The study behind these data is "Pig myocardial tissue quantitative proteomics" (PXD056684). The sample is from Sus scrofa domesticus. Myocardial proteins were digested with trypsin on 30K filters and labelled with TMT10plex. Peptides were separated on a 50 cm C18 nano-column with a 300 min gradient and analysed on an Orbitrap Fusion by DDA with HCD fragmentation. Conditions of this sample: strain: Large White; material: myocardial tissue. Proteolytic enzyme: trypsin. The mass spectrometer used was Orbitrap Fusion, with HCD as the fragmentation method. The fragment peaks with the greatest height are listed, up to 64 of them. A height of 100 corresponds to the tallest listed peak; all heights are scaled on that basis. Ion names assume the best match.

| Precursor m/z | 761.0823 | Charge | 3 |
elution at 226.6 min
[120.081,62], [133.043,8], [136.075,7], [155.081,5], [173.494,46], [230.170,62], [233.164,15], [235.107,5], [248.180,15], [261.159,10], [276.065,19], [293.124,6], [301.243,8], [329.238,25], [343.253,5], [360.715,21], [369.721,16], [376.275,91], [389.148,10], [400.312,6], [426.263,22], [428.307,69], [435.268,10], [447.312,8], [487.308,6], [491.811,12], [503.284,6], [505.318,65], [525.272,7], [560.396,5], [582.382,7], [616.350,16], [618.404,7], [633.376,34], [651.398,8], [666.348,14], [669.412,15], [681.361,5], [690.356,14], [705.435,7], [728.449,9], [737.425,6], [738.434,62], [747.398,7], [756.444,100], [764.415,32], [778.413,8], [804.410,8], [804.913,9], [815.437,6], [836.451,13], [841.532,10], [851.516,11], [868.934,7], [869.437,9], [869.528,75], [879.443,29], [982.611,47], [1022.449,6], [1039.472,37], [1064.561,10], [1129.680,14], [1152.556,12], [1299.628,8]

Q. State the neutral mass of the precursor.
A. Using (m/z − 1.00728) × 3, the mass is 2280.225 Da.

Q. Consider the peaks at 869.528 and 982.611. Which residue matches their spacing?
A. Subtraction gives 113.083, which matches the residue mass of leucine or isoleucine (L/I) (113.084).

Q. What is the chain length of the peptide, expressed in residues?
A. The peptide has 16 residues.

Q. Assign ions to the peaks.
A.
- 756.444: b6
- 376.275: y1
- 869.528: b7
- 428.307: b2
- 505.318: y2
- 230.170: tag ion
- 738.434: b6-18
- 120.081: imm. F
- 982.611: b8
- 1039.472: y6
- 633.376: y3
- 764.415: y4
- 879.443: y5
- 329.238: b1
- 276.065: internal C[Carbamidomethyl]D
- 616.350: y3-17
- 669.412: b5
- 233.164: internal LF-28
- 1129.680: b9
- 1152.556: y7
- 851.516: b7-18
- 261.159: internal LF
- 389.148: internal LC[Carbamidomethyl]D
- 841.532: a7
- 728.449: a6
- 133.043: imm. C(cam)
- 1299.628: y8
- 301.243: a1
- 651.398: b5-18
- 582.382: b4
- 487.308: y2-18
- 400.312: a2
- 1022.449: y6-17
- 155.081: internal PG

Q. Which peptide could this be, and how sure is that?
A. [TMT6plex]-VVPGSSILFLC[Carbamidomethyl]DMQEK[TMT6plex]
Confidence: 99%

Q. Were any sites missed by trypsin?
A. Zero missed sites.

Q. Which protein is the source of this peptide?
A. Isochorismatase domain containing 2 (ISOC2, A0A5G2QW66), residues 11 to 26.

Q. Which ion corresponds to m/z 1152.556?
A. The peak at m/z 1152.556 is the ion y7, which here means the last 7 residues (LCDMQEK), charge 1+.

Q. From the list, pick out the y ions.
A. y1, y2, y3, y4, y5, y6, y7 and y8.